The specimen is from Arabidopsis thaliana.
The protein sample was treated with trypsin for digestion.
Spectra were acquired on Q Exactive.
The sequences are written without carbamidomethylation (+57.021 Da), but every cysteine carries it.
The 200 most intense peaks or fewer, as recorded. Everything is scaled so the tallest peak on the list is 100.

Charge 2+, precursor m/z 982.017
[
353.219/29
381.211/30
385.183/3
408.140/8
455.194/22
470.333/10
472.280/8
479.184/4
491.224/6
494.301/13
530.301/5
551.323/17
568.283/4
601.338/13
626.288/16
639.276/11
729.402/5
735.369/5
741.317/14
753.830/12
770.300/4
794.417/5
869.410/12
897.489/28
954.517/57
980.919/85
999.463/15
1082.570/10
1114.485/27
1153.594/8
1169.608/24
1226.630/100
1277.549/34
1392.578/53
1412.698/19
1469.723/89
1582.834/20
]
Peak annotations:
1226.630 y12
1469.723 y14
954.517 y9
381.211 b4
353.219 a4
897.489 y8
1169.608 y11
1582.834 y15
1412.698 y13
551.323 b6
494.301 b5
601.338 y5
1082.570 y10
729.402 y6
530.301 y4
735.369 y14++
794.417 b8
Proposed sequence: [Gln->pyro-Glu]-QIGVIGWGSQGPAQAQNLR, probability 99%
Modified residues: cyclisation to pyroglutamate on the N-terminus | Formula: C86H135N27O26 | Calculated mass: 1962.0072 Da | Bonds covered: 11 of 18 | Protein's organism: Arabidopsis thaliana | Order taken from the database: Q1-V4, P12-A13, Q16-R19